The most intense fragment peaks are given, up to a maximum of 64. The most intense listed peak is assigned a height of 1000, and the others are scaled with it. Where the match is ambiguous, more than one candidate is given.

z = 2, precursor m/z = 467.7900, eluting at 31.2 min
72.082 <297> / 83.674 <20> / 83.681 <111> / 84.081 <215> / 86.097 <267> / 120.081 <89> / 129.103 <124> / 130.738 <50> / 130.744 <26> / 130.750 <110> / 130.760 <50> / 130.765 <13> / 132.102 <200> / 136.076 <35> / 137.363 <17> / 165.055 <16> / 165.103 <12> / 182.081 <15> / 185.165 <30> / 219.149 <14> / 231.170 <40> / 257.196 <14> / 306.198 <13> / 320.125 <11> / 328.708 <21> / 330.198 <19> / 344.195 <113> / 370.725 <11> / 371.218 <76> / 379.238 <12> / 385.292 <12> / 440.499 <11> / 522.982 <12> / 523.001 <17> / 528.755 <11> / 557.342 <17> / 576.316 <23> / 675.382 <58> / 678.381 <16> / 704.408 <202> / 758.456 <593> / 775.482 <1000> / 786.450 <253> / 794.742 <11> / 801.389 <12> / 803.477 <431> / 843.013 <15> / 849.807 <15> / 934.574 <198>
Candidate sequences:
#1 KKKGDFVL (99%)
Molecular formula: C44H75N11O11
Error: +0.7 ppm
Backbone bonds with an ion: 5 of 7
Protein match: Guanylate-binding protein 4 (GBP4, Q96PP9)
Neutral mass: 933.565 Da
Ion assignments: 132.102 -> y1, 231.170 -> y2, 678.381 -> y6, 257.196 -> b2, 385.292 -> b3, 557.342 -> b5, 704.408 -> b6, 803.477 -> b7, 344.195 -> b6-NH3++, 786.450 -> b7-NH3, 775.482 -> a7, 934.574 -> precursor, 320.125 -> internal GDF, 72.082 -> Imm-V, 84.081 -> Imm-K-NH3, 86.097 -> Imm-L/I, 120.081 -> Imm-F

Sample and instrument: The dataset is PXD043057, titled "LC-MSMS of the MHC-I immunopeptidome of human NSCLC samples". Material from Homo sapiens was analysed. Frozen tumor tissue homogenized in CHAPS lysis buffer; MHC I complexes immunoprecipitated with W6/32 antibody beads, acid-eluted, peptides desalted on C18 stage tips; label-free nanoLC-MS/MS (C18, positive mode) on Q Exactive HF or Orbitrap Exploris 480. Experimental condition: material: lung tumor tissue; clinical group: non-small cell lung carcinoma; extract: MHC class I immunoprecipitation (W6/32), eluted peptides. No protease was used to prepare these peptides.